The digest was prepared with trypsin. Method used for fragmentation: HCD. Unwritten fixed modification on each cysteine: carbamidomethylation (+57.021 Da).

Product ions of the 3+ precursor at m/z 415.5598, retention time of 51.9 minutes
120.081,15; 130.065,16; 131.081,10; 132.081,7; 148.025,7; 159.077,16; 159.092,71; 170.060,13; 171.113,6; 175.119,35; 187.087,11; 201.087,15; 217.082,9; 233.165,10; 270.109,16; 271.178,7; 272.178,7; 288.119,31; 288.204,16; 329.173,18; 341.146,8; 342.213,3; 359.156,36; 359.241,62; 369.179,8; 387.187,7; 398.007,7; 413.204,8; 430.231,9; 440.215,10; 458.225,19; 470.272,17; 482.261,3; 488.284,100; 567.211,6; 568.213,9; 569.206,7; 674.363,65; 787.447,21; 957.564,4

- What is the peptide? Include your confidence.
  - ASEAVLWEALR [0.99]

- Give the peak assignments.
  175.119 -> y1+, 288.204 -> y2+, 359.241 -> y3+, 488.284 -> y4+, 674.363 -> y5+, 787.447 -> y6+, 159.077 -> b2+, 288.119 -> b3+, 359.156 -> b4+, 458.225 -> b5+, 271.178 -> y2-NH3+, 342.213 -> y3-NH3+, 470.272 -> y4-H2O+, 329.173 -> y5-NH3++, 270.109 -> b3-H2O+, 341.146 -> b4-H2O+, 440.215 -> b5-H2O+, 131.081 -> a2+, 430.231 -> a5+, 171.113 -> int. AV, 201.087 -> int. EA, 217.082 -> int. SE, 387.187 -> int. SEAV, 159.092 -> Imm-W

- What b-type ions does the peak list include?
  b2, b3, b4 and b5.

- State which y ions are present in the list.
  y1, y2, y3, y4, y5 and y6.